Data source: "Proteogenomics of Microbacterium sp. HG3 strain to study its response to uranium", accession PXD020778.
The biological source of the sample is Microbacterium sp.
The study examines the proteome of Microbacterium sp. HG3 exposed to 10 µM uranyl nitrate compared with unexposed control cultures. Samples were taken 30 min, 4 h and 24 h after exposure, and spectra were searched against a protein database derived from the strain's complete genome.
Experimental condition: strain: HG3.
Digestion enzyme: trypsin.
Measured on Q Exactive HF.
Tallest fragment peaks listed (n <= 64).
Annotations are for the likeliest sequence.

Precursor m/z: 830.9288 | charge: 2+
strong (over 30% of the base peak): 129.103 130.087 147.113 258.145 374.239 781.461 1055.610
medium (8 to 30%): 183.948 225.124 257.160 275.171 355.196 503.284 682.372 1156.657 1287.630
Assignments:
mz,ion
147.113,y1 +K
275.171,y2 +Q
374.239,y3 +V
503.284,y4 +E
1055.610,y9
1156.657,y10 +T
129.103,y1-H2O
130.087,y1-NH3
257.160,y2-H2O
258.145,y2-NH3
225.124,b2-H2O
355.196,PEK internal
682.372,PEKVVE internal
Best match: ELDM[Oxidation]TPEKVVEVQK
Est. probability: 0.90
Close rivals: none
Mods: oxidation on M4
Calculated monoisotopic mass: 1659.8389 Da
Error: +2.5 ppm
Matched intensity: 89%
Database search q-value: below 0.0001
From protein: RNA polymerase sigma factor (NMQ05_08380, A0ACD4BAZ8)
Protein positions: 286-299
Measured neutral mass: 1659.843 Da
Residues whose order the peaks leave open: E1-M4, P6-V10